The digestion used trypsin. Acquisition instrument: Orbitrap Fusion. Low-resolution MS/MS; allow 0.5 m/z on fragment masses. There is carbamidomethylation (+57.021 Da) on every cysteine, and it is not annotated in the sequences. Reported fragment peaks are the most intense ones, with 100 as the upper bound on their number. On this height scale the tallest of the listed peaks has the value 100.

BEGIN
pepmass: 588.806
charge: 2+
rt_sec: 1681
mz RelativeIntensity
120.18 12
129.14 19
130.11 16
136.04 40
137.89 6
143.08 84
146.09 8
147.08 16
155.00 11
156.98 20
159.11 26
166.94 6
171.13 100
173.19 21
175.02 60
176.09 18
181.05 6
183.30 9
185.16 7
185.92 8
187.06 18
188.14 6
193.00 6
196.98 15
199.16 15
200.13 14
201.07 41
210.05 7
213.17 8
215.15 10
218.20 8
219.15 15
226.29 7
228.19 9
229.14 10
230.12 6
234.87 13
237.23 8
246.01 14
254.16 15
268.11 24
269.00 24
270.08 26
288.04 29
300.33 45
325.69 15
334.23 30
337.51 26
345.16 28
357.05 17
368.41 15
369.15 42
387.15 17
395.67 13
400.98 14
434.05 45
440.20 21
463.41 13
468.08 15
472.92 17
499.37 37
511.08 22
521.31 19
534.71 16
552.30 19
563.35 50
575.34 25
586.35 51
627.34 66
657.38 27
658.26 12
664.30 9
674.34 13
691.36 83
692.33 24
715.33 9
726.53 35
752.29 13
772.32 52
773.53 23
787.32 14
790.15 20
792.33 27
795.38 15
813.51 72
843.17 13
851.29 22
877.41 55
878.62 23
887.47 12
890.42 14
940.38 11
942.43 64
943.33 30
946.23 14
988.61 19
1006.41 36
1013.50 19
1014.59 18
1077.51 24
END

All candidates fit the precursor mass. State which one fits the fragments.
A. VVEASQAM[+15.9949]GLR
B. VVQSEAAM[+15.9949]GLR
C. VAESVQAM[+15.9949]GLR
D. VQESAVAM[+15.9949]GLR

C, peptide VAESVQAM[+15.9949]GLR. Count of matched b and y ions: 7 for A, 6 for B, 13 for C and 7 for D.

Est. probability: 99%
Matched peaks: y1 = 175.02, y2 = 288.04, y3 = 345.16, y5 = 563.35, y6 = 691.36, y8 = 877.41, y9 = 1006.41, y10 = 1077.51, b2 = 171.13, b3 = 300.33, b4 = 387.15, y1-H2O = 156.98, y2-H2O = 270.08, y6-NH3 = 674.34, b4-H2O = 369.15, a2 = 143.08, y6 13C = 692.33